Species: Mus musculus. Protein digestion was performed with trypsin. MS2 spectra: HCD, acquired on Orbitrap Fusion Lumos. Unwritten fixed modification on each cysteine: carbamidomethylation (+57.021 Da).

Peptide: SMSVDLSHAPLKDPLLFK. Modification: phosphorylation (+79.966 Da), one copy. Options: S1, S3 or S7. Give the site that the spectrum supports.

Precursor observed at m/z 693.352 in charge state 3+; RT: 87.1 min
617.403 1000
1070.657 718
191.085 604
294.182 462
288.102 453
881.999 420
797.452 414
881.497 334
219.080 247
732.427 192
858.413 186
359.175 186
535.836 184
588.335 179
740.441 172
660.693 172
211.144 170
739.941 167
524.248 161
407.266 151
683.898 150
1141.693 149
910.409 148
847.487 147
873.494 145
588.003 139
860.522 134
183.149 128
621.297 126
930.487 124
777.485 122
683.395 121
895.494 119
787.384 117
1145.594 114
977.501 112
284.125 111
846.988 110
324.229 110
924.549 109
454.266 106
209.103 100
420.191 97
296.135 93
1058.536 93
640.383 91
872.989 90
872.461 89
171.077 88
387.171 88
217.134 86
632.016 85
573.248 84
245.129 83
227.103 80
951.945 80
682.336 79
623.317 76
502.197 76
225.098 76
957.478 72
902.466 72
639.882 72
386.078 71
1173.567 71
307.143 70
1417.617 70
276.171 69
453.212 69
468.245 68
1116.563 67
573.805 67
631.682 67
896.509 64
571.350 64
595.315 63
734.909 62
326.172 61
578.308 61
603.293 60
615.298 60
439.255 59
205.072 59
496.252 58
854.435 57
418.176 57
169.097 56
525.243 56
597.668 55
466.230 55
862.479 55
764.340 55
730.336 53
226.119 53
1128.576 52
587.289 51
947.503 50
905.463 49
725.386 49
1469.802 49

Fits S3, not S1: b2 at 219.080 and y16^2 at 930.487. On the basis of y12^2 at 683.395, y13^2 at 739.941 and y14^2 at 797.452, the site that fits is S3, not S7. The site turns out to be S3: SMS(ph)VDLSHAPLKDPLLFK.

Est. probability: 0.99
Peaks accounted for: y5 = 617.403 | y9 = 1070.657 | a2 = 191.085 | y2 = 294.182 | b3-H3PO4 = 288.102 | y16-H3PO4^2+i = 881.999 | y14^2 = 797.452 | y16-H3PO4^2 = 881.497 | b2 = 219.080 | y6 = 732.427 | y9^2 = 535.836 | y13^2+i = 740.441 | p-H3PO4^3 = 660.693 | internal-PL = 211.144 | y13^2 = 739.941 | y3 = 407.266 | y12^2+i = 683.898 | y10 = 1141.693 | b9-H3PO4 = 910.409 | y15^2+i = 847.487 | y7 = 860.522 | internal-PL-CO = 183.149 | y16^2 = 930.487 | y12^2 = 683.395 | y15^2 = 846.988 | internal-PLL = 324.229 | internal-PLKD = 454.266 | internal-HA = 209.103 | b8-H3PO4^2 = 420.191 | internal-SHA = 296.135 | y11^2+i = 640.383 | b4-H3PO4 = 387.171 | b13-H3PO4^2 = 682.336 | b5-H3PO4 = 502.197 | internal-SH = 225.098 | y11^2 = 639.882 | b3 = 386.078 | y2-H2O = 276.171 | internal-DLSH = 453.212 | y10^2 = 571.350 | internal-DPL = 326.172 | internal-DPLL = 439.255 | internal-AP = 169.097